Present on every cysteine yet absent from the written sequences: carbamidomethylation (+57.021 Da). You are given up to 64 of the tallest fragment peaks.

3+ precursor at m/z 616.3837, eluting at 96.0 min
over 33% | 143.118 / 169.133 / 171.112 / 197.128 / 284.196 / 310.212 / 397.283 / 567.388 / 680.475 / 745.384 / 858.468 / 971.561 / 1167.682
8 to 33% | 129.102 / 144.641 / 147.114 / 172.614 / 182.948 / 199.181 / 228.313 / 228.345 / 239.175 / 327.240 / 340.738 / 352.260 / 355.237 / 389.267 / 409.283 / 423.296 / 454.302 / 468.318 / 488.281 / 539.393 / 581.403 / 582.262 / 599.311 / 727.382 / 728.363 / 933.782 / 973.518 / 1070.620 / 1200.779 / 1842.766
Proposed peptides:
1. VALGLLLPVIIEQNNLK 0.99
Elemental formula: C86H151N21O23; Calculated mass: 1846.1292 Da; Precursor mass error: +0.1 ppm; Explained intensity: 73%; Cleavages seen: 11 of 16; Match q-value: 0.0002; Organism: Kingella kingae; Neutral mass: 1846.129 Da; Order not shown by the fragments: V1-A2, G4-L5, E12-Q13, N14-L16
Matched peaks: 147.114 y1; 488.281 y4; 745.384 y6; 858.468 y7; 971.561 y8; 1070.620 y9; 1167.682 y10; 171.112 b2; 284.196 b3; 454.302 b5; 567.388 b6; 680.475 b7; 129.102 y1-H2O; 599.311 y5-NH3; 727.382 y6-H2O; 728.363 y6-NH3; 143.118 a2; 539.393 a6; 169.133 int. PV-CO; 197.128 int. PV; 310.212 int. LPV; 355.237 int. ALGL; 397.283 int. LGLL; 423.296 int. LLPV

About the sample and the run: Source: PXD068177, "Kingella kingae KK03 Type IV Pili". Organism: Kingella kingae PYKK081. Pili sheared from plate-grown bacteria, ultracentrifuged and ammonium sulfate precipitated; PreOmics iST in-solution LysC/trypsin digestion; nano UPLC on Orbitrap Exploris 480, data-dependent acquisition; MaxQuant search. Sample conditions: strain: KK03; genotype: wild type; material: purified type IV pili; medium: chocolate agar. Digested with trypsin. The peptides were measured on Orbitrap Exploris 480.